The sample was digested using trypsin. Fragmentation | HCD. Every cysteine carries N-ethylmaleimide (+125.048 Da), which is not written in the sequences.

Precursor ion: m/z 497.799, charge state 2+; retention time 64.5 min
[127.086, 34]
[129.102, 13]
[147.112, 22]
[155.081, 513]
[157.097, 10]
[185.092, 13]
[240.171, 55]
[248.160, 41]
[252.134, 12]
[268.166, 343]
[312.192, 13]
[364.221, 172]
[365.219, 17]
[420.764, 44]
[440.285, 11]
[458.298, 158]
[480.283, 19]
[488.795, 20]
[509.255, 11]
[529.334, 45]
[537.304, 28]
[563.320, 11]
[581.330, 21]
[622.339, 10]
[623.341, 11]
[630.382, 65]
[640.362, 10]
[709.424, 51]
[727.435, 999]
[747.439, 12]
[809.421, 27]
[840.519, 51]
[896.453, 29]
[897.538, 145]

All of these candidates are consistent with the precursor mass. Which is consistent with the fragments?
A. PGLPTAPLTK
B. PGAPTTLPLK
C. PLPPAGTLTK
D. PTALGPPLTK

Candidate A: PGLPTAPLTK. Compare the matched b and y ions: 15 for A, 5 for B, 4 for C and 6 for D.

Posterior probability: 99%
Fragment ions:
m/z 147.112: y1
m/z 248.160: y2
m/z 458.298: y4
m/z 529.334: y5
m/z 630.382: y6
m/z 727.435: y7
m/z 364.221: y7²⁺
m/z 840.519: y8
m/z 420.764: y8²⁺
m/z 897.538: y9
m/z 155.081: b2
m/z 268.166: b3
m/z 365.219: b4
m/z 537.304: b6
m/z 747.439: b8
m/z 129.102: y1-H2O
m/z 440.285: y4-H2O
m/z 709.424: y7-H2O
m/z 127.086: a2
m/z 240.171: a3
m/z 488.795: prec-H2O²⁺
m/z 312.192: LPT internal
m/z 480.283: PTAPL internal
m/z 581.330: PTAPLT internal